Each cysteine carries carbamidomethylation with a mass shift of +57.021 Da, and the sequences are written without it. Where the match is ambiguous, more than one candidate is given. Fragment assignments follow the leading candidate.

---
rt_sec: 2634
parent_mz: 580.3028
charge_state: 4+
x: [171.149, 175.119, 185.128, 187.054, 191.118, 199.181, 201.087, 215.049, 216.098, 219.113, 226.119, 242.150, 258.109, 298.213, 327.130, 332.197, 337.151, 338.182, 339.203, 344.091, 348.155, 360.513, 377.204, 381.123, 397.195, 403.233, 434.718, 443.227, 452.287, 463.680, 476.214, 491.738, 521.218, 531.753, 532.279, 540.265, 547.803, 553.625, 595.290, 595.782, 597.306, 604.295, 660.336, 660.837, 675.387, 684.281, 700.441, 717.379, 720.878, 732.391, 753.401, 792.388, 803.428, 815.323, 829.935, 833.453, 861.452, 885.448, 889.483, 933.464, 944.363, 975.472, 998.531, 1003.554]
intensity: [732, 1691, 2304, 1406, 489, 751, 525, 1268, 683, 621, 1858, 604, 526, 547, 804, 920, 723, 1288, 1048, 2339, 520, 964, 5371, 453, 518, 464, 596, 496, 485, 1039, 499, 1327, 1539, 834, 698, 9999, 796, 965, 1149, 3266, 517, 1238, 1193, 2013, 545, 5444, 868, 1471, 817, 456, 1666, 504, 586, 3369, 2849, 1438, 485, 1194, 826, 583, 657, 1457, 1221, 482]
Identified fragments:
- y1 +R, 175.119
- y6, 753.401
- y6++, 377.204
- y7++ +N[+0.9840], 434.718
- y9++ +GG, 491.738
- y10++ +P, 540.265
- y10+++, 360.513
- y11++ +Q, 604.295
- y12++ +I, 660.837
- y13++ +L, 717.379
- y15++ +PQ, 829.935
- y15+++, 553.625
- b2 +AL, 185.128
- b3 +F, 332.197
- b4 +A, 403.233
- b5 +E, 532.279
- b6 +Q, 660.336
- b8 +PQ, 885.448
- b9 +L, 998.531
- y10-NH3++, 531.753
- y11-H2O++, 595.290
- y11-NH3++, 595.782
- int. FA-CO, 191.118
- int. AE, 201.087
- int. FA, 219.113
- int. QP, 226.119
- int. QL, 242.150
- int. EQ, 258.109
- int. PGGN[+0.9840], 327.130
- int. PQL, 339.203
- int. FAE, 348.155
- int. PQLI, 452.287
- int. FAEQ, 476.214
Matches:
* ALFAEQPQLIQPGGN[+0.9840]AYTSRR	high, 99%
Chemical formula: C102H160N30O32; Mass error: +0.3 ppm; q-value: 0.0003; Protein match: C-phycocyanin beta subunit (cpcB, Q54714); Protein positions: 58-78; Taxon: Synechocystis sp.; Observed mass: 2317.182 Da; Stretches of unproven order: A1-L2, P7-Q8, A16-R20

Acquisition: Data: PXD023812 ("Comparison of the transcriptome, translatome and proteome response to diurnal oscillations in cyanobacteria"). The sample material stems from Synechocystis sp. PCC 6803 substr. GT-I. Sample conditions: strain: PCC 6803 substrain GT-I; material: cells; medium: BG-11; setting: turbidostat photobioreactor, artificial day-night light regime, 7% CO2. Digestion: trypsin. Instrument: Q Exactive HF; fragmentation: HCD.